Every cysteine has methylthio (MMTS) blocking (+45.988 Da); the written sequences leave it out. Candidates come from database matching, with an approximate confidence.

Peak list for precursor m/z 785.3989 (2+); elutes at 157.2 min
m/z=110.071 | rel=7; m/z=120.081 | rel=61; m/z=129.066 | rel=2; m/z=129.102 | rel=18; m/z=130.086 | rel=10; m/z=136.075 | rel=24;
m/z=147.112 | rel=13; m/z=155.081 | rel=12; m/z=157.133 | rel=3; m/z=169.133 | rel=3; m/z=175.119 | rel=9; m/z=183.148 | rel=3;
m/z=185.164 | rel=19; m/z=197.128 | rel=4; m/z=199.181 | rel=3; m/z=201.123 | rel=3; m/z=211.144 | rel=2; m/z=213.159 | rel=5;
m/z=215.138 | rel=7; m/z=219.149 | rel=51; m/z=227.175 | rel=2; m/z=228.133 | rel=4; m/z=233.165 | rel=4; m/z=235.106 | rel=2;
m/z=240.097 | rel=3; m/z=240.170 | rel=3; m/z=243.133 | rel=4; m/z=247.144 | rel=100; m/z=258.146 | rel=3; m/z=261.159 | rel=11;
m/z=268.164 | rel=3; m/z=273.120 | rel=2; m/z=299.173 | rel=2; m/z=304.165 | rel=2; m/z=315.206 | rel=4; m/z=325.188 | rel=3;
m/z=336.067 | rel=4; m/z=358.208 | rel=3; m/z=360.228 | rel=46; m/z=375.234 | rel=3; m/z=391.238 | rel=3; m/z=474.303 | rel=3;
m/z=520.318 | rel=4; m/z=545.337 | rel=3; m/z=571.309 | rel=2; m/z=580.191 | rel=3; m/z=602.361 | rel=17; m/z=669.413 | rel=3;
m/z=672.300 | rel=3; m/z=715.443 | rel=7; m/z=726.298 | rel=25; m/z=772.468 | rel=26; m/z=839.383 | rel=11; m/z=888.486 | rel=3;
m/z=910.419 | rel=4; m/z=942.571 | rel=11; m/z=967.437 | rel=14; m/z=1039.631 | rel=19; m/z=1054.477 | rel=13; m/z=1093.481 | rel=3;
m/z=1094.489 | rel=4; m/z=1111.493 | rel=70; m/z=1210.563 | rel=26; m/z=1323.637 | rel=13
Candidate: VFLVGSGAIGCEMLK
Match probability: 0.99
Also possible: n/a
Chemical formula: C69H116N16O19S3; Error: +4.3 ppm; Bonds covered: 10 of 14; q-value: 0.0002; Taxon: Saccharomyces cerevisiae; Measured neutral mass: 1568.783 Da; Residues whose order the peaks leave open: V1-F2, G10-E12, M13-L14
Fragment ions:
immonium F 120.081
internal GA 129.066
y1-H2O 129.102
y1-NH3 130.086
y1 147.112
internal LV-CO 185.164
internal LV 213.159
a2 219.149
internal FL-CO 233.165
b2 247.144
internal FL 261.159
internal GSGA 273.120
internal GAIG 299.173
internal GCE 336.067
b3 360.228
y3 391.238
y6 726.298
y7 839.383
y8 910.419
y9 967.437
y10 1054.477
y11-H2O 1093.481
y11-H2O isotope 1094.489
y11 1111.493
y12 1210.563
y13 1323.637

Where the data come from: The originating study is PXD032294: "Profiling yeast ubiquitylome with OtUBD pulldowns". Taxon: Saccharomyces cerevisiae. Conditions of this sample: material: whole cell lysate, affinity pulldown eluate; medium: YPD; time: mid-exponential phase. Cleaved with trypsin. Instrument of acquisition: Q Exactive.